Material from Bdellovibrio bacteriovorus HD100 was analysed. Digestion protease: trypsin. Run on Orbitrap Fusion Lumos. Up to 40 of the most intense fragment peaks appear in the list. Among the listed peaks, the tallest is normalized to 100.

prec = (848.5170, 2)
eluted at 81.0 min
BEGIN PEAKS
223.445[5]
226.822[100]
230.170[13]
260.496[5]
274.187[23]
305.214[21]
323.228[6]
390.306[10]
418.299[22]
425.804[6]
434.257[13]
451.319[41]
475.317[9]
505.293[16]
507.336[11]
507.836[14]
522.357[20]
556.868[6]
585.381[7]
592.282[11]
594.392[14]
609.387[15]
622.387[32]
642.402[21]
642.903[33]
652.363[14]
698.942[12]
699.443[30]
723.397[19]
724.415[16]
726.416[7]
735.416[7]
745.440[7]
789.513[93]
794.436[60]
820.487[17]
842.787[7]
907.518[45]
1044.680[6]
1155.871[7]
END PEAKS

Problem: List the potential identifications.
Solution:
- [TMTpro]-EAFAAIPGLAK[TMTpro], 99%

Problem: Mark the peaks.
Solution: 305.21: whole tag, 434.26: b1, 451.32: y1, 505.29: b2, 522.36: y2, 652.36: b3, 723.40: b4, 789.51: y5, 794.44: b5, 907.52: b6, 1044.68: y8

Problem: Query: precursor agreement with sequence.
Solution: The expected m/z is 848.5181, making the error -1.3 ppm.

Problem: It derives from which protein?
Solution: Transketolase-like pyrimidine-binding domain-containing protein (Bd3475, Q6MHR5), residues 192 to 202.

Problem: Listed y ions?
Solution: y1, y2, y5 and y8.